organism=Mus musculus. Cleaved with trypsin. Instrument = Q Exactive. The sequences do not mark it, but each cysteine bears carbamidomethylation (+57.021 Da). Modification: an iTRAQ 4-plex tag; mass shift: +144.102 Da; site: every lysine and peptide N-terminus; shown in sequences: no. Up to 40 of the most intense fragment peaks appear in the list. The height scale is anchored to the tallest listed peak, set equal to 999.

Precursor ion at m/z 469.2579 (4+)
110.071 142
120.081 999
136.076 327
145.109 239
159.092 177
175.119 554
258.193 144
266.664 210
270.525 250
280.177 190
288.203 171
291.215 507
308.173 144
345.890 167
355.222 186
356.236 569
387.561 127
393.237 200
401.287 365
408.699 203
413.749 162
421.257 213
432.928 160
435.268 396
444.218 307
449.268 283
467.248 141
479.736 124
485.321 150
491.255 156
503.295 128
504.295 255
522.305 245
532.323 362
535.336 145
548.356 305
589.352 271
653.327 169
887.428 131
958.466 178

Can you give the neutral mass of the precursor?
Neutral mass = 4 × (m/z − 1.00728) = 1873.002 Da.

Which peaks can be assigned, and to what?
291.215 y1
435.268 y3
532.323 y4
266.664 y4(2+)
467.248 b3
653.327 b4
408.699 b5(2+)
887.428 b6
444.218 b6(2+)
958.466 b7
479.736 b7(2+)
393.237 y7-H2O(2+)
110.071 imm. H
136.076 imm. Y
159.092 imm. W
145.109 tag ion

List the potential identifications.
HNAWYAALALSPGSK, probability 99%